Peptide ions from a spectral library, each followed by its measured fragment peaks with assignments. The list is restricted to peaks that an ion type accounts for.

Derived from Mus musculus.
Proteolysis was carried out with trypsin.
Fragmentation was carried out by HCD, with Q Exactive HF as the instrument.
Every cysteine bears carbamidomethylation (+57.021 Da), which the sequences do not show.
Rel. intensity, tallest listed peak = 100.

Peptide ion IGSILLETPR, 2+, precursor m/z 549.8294
102.055 25 imm E
143.118 27 a2
171.113 38 b2
175.119 95 y1
240.134 39 b3-H2O
258.145 41 b3
353.218 19 b4-H2O
371.229 24 b4
373.220 23 y3
502.262 44 y4
615.346 91 y5
728.430 100 y6
928.547 21 y8
985.567 50 y9
Assignment confidence: firm

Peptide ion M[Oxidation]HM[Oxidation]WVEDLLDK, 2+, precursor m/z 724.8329
110.072 48 imm H
129.102 100 y1-H2O
130.086 33 y1-NH3
147.113 70 y1
159.092 17 imm W
221.103 43 b2-CH4SO
262.140 44 y2
285.102 42 b2
368.139 23 b3-CH4SO
375.224 17 y3
488.308 21 y4
651.314 15 y10^2
692.832 49 parent-CH4SO^2
732.377 16 y6
831.448 13 y7
1017.528 25 y8
1100.565 24 y9-CH4SO
1164.561 14 y9
Assignment confidence: firm

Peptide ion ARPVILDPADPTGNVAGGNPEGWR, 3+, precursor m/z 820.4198
141.102 10 int(PA-CO)
159.092 6 imm W
169.097 9 int(PA)
171.113 7 int(VA)
175.119 10 y1
199.108 7 int(PT)
211.119 5 b2-NH3
213.087 7 int(DP)
228.146 6 b2
284.124 26 int(DPA)
341.146 5 int(NPE)
370.172 19 int(PTGN)
399.151 5 int(DPAD)
418.220 10 y3
469.241 11 int(PTGNV)
537.349 7 b5
644.315 22 y5
650.435 10 b6
697.828 5 y14-NH3^2
706.339 12 y14^2
709.375 8 b14^2
758.910 14 b15^2
765.462 61 b7
815.377 12 y7
872.401 59 y8
933.552 14 b9
943.438 100 y9
1042.507 13 y10
1048.578 68 b10
1156.550 6 y11
1213.573 9 y12
1411.670 7 y14
Assignment confidence: firm